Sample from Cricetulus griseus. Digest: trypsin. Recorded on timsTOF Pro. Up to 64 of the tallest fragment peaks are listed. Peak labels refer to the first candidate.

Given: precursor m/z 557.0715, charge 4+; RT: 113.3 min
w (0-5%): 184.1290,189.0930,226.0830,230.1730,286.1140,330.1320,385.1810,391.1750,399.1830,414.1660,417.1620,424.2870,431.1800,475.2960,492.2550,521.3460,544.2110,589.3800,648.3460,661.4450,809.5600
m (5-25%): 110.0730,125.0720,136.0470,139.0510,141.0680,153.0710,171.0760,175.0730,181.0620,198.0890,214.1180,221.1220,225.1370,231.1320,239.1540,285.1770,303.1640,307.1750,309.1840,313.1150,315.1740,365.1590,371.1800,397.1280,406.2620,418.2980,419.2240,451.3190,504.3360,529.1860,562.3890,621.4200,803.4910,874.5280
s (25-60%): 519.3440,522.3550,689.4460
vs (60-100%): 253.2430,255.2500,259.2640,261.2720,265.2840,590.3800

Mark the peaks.
y1 at 451.3190, y2 at 522.3550, y3 at 621.4200, b1 at 406.2620, b2 at 519.3440, b3 at 590.3800, b4 at 689.4460, b5 at 803.4910, b6 at 874.5280, a3 at 562.3890, int(NAAQ) at 385.1810

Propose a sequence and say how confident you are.
(+304.21)-TLAVNAAQDSTDLVAK(+304.21) [99%]

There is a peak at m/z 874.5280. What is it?
Peak m/z 874.5280 -> b6: the first 6 residues (TLAVNA), charge 1+.

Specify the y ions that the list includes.
y1, y2 and y3.